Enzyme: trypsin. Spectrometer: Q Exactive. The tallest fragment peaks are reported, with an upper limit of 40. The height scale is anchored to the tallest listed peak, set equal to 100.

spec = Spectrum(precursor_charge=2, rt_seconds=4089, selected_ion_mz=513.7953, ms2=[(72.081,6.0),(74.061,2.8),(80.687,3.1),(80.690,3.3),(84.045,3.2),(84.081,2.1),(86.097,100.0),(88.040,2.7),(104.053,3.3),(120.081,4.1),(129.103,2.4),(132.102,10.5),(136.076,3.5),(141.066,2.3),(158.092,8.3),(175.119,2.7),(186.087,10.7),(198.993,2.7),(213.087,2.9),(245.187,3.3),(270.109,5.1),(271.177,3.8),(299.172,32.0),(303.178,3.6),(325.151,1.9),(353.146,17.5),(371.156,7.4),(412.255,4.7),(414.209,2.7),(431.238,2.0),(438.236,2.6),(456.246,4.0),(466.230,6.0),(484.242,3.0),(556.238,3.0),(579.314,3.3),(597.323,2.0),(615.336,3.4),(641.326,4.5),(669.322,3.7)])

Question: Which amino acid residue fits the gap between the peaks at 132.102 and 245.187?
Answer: The two peaks differ by 113.085; this matches leucine or isoleucine (L/I), residue mass 113.084.

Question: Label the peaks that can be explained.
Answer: 74.06 imm(T); 86.10 imm(L/I); 88.04 imm(D); 132.10 y1; 158.09 a2; 186.09 b2; 213.09 int. PD; 245.19 y2; 270.11 int. PDG; 271.18 a3; 299.17 b3; 371.16 int. PDGT; 412.26 b4; 484.24 int. PDGTI; 597.32 y6-H2O; 615.34 y6

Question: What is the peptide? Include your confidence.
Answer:
1. NAIIPDGTII | firm

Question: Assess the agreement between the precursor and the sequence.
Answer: The calculated value is m/z 513.7951, and the resulting error is +0.3 ppm.

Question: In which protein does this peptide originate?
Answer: Glucose-1-phosphate adenylyltransferase (FUT82_15970, A0AAE6IW74, Treponema phagedenis), residues 413 to 422 (other genes whose proteins hold it: 1).

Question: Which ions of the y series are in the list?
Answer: y1, y2 and y6.

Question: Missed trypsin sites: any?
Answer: It has none.